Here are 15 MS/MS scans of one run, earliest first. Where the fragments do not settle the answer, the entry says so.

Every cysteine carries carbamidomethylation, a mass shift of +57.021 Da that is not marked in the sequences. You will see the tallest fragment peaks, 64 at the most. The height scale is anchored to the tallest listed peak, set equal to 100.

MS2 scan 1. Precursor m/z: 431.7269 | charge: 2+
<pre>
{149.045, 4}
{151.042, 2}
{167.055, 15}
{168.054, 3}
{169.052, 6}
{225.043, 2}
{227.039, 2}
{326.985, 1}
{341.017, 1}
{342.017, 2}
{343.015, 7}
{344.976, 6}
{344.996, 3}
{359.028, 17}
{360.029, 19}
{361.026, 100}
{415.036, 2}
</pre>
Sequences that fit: none found

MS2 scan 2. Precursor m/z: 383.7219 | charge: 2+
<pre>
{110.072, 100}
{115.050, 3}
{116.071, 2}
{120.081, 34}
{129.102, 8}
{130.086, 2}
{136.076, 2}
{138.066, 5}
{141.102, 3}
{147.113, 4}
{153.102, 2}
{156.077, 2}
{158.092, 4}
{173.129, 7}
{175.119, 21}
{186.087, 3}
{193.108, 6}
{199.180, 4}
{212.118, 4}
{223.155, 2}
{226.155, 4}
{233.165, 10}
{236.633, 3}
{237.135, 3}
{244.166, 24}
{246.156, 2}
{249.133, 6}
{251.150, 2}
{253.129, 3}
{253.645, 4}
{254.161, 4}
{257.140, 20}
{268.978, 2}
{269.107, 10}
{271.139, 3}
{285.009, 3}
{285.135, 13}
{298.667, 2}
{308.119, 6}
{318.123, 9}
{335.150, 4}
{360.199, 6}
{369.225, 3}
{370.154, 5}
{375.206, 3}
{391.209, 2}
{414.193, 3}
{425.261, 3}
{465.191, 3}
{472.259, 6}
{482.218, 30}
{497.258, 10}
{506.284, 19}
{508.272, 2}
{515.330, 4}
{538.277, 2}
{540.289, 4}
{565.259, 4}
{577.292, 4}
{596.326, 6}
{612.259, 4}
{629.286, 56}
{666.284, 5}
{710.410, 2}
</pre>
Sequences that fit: no peptide assigned

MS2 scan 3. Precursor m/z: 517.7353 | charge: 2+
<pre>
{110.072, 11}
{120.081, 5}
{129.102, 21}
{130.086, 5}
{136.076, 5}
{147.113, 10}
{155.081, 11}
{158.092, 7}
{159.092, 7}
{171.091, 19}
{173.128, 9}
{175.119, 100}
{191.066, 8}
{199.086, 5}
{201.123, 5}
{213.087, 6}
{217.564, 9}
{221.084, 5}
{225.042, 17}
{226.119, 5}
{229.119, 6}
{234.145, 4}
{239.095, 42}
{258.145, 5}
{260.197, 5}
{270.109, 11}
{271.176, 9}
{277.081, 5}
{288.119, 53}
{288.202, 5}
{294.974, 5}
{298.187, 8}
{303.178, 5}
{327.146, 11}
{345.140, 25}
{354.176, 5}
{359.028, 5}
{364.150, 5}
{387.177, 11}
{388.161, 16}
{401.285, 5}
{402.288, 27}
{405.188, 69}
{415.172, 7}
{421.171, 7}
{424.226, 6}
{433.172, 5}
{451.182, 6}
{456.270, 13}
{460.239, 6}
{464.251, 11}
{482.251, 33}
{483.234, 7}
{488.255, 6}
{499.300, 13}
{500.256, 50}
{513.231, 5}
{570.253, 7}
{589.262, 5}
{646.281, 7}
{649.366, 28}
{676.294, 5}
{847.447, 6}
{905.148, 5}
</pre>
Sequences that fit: no confident match

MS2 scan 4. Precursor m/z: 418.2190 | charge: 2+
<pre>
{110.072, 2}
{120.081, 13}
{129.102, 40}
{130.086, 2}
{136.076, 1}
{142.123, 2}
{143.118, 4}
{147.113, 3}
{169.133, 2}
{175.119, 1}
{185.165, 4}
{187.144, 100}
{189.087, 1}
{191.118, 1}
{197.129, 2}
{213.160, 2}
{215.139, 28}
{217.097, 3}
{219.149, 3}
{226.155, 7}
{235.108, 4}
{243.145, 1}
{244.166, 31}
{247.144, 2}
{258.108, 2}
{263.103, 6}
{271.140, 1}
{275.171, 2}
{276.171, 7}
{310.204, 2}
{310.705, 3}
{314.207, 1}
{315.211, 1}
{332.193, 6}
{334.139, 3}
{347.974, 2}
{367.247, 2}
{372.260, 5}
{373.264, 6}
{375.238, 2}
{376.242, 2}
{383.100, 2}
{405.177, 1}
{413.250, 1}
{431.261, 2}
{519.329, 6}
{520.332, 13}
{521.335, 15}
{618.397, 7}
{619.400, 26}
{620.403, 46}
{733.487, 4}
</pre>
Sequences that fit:
  FDAAVK(+114.04)A - about even, 55%
Peak assignments:
332.193: y2
431.261: y3
263.103: b2
334.139: b3
405.177: b4
413.250: y3-H2O
235.108: a2
120.081: Imm-F
Likely co-fragmented peptide: TLVFKPK (2+), giving y1 147.113, b2 215.139, y2 244.166, b3 314.207, y3 372.260, y4 519.329, y5 618.397

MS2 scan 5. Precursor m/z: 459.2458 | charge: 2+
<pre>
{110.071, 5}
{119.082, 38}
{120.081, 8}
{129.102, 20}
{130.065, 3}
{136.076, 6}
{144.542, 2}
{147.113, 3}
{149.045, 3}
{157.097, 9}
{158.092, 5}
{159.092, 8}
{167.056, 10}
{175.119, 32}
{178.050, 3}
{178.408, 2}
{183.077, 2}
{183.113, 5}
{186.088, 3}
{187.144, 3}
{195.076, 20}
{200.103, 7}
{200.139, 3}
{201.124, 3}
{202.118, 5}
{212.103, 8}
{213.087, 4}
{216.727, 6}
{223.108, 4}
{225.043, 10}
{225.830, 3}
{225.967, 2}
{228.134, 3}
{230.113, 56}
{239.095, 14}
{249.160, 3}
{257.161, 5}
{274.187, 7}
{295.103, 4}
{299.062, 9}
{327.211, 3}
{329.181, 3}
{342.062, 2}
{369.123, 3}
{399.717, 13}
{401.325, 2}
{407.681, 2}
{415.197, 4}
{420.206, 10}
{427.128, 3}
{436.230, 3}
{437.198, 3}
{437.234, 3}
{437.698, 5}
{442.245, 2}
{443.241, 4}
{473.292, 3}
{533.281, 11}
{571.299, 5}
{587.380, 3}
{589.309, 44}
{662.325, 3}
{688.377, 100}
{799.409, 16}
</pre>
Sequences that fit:
  TQVEWVR - about even, 40%
Peak assignments:
175.119: y1
274.187: y2
589.309: y4
688.377: y5
230.113: b2
329.181: b3
158.092: y1-NH3
257.161: y2-NH3
443.241: y3-NH3
571.299: y4-H2O
799.409: y6-NH3
399.717: y6-H2O++
212.103: b2-H2O
213.087: b2-NH3
202.118: a2
200.139: int. QV-CO
228.134: int. QV
415.197: int. VEW
159.092: Imm-W

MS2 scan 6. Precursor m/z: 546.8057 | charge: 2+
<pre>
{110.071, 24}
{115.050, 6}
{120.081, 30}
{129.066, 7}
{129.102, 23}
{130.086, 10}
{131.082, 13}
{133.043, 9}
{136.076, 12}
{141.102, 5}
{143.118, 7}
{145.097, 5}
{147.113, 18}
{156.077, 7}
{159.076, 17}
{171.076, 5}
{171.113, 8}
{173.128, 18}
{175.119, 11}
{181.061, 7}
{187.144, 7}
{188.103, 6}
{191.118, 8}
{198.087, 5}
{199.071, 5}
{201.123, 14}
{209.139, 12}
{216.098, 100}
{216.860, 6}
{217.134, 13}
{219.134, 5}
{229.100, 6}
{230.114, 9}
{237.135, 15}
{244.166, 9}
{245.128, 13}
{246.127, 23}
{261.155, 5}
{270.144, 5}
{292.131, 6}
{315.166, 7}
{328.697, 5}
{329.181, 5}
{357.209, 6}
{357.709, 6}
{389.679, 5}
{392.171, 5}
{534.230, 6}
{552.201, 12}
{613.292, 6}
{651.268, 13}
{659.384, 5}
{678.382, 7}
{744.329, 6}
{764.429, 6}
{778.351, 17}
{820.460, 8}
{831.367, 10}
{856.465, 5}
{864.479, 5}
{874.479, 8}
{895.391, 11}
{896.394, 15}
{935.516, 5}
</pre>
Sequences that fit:
  SQILQYVNK - about even, 60%
Peak assignments:
147.113: y1
261.155: y2
764.429: y6
216.098: b2
329.181: b3
129.102: y1-H2O
130.086: y1-NH3
198.087: b2-H2O
199.071: b2-NH3
188.103: a2
136.076: Imm-Y

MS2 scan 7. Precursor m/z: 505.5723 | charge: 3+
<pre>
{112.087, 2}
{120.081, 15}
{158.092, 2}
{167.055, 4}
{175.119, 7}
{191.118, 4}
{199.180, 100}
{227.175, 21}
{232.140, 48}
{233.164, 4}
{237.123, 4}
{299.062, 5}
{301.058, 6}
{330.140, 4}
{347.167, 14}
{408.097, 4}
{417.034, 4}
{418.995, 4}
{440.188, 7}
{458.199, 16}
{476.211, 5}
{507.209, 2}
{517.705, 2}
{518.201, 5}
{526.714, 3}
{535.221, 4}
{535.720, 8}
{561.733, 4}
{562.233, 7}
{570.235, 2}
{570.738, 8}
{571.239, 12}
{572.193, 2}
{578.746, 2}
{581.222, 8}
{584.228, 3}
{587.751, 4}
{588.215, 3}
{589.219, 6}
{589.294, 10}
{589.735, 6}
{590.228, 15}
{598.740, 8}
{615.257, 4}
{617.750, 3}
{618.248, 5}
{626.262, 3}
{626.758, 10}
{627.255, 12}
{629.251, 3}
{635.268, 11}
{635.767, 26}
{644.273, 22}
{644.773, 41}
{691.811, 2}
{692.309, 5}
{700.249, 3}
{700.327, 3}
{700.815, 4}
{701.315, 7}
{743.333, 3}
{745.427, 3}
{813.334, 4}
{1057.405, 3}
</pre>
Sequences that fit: unknown

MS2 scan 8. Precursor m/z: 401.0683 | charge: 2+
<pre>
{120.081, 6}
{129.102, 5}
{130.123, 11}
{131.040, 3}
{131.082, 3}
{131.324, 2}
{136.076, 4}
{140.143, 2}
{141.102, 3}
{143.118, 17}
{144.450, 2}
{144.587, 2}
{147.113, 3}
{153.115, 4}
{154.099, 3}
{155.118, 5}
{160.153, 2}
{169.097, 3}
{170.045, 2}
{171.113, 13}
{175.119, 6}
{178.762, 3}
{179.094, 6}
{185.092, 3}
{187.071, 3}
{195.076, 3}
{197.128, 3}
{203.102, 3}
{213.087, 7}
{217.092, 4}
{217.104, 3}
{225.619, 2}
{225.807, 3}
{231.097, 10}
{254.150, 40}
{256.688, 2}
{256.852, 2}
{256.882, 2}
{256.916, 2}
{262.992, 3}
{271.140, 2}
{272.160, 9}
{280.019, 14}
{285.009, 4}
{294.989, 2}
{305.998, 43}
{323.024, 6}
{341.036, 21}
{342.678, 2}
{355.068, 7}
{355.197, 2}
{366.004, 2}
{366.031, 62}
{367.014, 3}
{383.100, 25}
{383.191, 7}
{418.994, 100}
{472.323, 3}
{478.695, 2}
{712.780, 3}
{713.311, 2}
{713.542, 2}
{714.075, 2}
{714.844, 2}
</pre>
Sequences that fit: not identified

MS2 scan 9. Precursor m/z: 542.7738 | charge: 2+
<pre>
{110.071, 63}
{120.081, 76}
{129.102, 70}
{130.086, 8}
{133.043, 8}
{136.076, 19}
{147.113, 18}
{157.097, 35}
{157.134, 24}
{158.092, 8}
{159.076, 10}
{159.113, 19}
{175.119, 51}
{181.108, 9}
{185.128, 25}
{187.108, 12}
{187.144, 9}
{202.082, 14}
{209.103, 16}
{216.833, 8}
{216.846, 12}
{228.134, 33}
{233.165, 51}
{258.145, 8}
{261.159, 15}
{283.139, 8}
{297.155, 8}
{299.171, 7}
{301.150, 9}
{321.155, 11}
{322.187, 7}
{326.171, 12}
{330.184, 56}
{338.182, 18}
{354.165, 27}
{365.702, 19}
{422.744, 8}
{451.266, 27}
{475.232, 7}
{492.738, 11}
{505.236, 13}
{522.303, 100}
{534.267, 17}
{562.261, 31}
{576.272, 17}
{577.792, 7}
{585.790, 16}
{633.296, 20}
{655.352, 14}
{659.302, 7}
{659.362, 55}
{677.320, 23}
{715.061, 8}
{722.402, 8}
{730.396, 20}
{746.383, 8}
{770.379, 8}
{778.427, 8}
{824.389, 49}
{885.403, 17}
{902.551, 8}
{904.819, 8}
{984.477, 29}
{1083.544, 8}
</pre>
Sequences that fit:
  FLFTASQDR - highly likely, 90%
Molecular formula: C49H73N13O15
Theoretical neutral mass: 1083.5349 Da
Share of listed intensity explained: 22%
Peak assignments:
175.119: y1
505.236: y4
576.272: y5
677.320: y6
824.389: y7
261.159: b2
158.092: y1-NH3
233.165: a2
120.081: Imm-F

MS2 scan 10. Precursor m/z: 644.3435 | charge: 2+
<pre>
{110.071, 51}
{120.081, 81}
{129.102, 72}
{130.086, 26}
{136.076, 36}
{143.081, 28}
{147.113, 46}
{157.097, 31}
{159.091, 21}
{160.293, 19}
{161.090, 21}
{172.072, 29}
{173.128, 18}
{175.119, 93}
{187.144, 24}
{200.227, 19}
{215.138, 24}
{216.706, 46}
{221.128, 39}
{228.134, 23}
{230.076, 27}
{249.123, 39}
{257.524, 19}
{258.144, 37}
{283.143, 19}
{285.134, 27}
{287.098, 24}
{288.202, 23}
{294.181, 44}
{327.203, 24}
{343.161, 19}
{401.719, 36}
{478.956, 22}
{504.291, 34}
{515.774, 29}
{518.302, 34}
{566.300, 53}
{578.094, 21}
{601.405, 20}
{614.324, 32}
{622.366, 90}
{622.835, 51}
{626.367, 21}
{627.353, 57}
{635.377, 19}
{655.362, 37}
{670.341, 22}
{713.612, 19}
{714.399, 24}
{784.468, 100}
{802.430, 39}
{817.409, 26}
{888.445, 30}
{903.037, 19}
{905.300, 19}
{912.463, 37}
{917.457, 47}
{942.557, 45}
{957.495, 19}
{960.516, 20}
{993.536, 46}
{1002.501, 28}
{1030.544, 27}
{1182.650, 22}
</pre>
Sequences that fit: unidentified

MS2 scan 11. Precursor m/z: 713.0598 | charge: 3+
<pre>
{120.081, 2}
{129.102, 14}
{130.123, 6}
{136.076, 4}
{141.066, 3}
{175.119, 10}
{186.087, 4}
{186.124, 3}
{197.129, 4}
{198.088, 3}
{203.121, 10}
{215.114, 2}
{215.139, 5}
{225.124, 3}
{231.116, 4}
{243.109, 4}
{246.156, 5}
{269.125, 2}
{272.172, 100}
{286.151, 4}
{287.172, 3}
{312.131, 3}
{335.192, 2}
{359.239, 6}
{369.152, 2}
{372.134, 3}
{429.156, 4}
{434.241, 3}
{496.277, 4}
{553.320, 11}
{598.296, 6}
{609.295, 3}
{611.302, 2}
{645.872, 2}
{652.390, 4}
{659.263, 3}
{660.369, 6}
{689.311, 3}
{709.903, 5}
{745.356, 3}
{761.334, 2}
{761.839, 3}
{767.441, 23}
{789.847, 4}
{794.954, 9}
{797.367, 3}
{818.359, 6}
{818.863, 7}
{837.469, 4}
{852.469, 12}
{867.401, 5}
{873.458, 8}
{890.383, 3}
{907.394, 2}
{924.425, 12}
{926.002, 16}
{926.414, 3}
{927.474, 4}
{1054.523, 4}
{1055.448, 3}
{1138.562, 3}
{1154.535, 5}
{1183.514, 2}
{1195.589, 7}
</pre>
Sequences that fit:
  TGKFDGIQVVSHNVGLRPGR - highly likely, 90%
Molecular formula: C93H153N31O27
Theoretical neutral mass: 2136.1552 Da
Share of listed intensity explained: 17%
Peak assignments:
175.119: y1
645.872: y12++
709.903: y13++
794.954: y15++
852.469: y16++
926.002: y17++
660.369: y18+++
287.172: b3
434.241: b4
215.114: y2-NH3
141.066: b2-H2O
120.081: Imm-F
Likely co-fragmented peptide: MVGPNCPGIIDPR (2+), giving b2 231.116, y2 272.172, b6 659.263, y7 767.441, y8 927.474, y10 1138.562, b11 1154.535, y11 1195.589

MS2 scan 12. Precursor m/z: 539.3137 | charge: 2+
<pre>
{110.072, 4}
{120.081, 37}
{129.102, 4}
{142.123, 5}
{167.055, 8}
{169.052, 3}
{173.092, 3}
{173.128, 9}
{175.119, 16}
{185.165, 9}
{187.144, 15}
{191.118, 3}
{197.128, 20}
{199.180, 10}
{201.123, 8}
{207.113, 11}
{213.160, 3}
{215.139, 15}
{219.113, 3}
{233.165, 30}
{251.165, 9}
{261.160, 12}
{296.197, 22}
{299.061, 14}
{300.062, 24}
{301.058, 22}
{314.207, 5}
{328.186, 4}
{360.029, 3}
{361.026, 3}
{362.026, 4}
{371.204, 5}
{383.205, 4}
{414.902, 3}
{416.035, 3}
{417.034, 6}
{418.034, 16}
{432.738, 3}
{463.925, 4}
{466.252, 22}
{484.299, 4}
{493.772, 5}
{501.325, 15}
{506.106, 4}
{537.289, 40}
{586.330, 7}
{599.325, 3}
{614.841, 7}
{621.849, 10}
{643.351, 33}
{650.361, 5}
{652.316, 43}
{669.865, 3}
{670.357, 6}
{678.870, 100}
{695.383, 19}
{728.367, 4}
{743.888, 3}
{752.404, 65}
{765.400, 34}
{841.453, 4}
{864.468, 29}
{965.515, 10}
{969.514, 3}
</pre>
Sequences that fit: unassigned

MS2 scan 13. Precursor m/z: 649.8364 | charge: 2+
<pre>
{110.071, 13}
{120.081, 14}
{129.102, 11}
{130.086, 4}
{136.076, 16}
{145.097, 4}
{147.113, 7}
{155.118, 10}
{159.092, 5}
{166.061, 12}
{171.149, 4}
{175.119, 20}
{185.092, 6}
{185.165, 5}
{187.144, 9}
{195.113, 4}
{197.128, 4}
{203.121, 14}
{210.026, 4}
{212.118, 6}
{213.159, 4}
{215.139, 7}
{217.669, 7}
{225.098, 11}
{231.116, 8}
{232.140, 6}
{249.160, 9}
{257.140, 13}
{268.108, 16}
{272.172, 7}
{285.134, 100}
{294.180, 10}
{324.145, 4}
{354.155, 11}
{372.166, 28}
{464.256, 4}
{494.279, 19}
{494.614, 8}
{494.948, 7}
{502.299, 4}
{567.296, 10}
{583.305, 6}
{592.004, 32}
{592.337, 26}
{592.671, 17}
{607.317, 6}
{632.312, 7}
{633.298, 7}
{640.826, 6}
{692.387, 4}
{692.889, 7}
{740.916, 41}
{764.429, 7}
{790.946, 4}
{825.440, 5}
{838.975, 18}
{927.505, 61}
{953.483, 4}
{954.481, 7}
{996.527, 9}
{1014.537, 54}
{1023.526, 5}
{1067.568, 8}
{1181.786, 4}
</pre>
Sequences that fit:
  FHSPAAWVVER - more likely than not, 75%
Peak assignments:
175.119: y1
502.299: y4
927.505: y8
464.256: y8++
1014.537: y9
285.134: b2
372.166: b3
996.527: y9-H2O
567.296: y10-H2O++
354.155: b3-H2O
257.140: a2
640.826: precursor-H2O++
185.092: int. SP
225.098: int. HS
110.071: Imm-H
120.081: Imm-F
159.092: Imm-W

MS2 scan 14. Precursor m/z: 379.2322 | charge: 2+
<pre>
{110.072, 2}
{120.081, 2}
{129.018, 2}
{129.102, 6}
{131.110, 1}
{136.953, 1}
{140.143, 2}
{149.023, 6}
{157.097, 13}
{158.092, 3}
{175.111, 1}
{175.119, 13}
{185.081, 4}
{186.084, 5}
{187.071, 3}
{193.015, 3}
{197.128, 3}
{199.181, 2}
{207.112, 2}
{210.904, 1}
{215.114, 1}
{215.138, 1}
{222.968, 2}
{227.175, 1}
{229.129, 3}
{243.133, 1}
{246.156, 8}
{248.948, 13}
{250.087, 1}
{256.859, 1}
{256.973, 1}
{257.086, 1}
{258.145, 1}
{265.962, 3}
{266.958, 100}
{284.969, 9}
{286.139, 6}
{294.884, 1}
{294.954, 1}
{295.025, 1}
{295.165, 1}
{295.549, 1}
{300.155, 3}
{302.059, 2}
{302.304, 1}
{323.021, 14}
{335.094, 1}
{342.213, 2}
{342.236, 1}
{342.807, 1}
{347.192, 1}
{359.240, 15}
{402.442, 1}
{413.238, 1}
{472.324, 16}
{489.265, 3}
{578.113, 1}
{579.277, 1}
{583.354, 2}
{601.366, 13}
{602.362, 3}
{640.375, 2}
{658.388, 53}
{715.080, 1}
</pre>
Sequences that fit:
  AVDLLAR - less likely, 35%
Peak assignments:
175.119: y1
246.156: y2
359.240: y3
472.324: y4
286.139: b3
158.092: y1-NH3
229.129: y2-NH3
342.213: y3-NH3
258.145: a3

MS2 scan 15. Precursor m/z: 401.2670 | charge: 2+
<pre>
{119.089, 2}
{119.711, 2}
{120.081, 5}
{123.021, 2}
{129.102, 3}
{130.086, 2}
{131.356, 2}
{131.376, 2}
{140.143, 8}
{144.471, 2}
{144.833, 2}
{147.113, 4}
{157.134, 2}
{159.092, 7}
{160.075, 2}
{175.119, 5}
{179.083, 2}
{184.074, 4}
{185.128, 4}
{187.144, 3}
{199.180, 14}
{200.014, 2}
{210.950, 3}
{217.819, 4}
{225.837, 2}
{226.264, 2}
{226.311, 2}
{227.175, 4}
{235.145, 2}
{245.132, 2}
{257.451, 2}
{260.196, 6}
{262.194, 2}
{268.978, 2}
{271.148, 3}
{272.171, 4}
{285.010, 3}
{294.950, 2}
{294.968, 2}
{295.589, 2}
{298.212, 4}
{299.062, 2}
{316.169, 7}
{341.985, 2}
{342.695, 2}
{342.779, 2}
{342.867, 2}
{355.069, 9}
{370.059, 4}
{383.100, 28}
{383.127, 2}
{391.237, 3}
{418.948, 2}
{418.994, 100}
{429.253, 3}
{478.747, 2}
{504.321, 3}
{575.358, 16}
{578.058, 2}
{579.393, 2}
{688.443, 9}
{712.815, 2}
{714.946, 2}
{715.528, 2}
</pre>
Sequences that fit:
  ILALMLK - highly likely, 95%
Molecular formula: C38H72N8O8S
Theoretical neutral mass: 800.5194 Da
Share of listed intensity explained: 20%
Peak assignments:
147.113: y1
260.196: y2
391.237: y3
504.321: y4
575.358: y5
688.443: y6
227.175: b2
298.212: b3
129.102: y1-H2O
130.086: y1-NH3
199.180: a2

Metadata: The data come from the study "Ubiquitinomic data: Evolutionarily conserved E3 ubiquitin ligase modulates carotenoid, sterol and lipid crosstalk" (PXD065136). Source organism: Phaffia rhodozyma. Sample details: strain: CBS 6938; genotype: wild type; material: cells; time: 12 h culture; extract: K-ε-GG ubiquitin remnant peptide enrichment. The digestion used trypsin. Acquisition details: instrument Q Exactive HF-X, fragmentation HCD.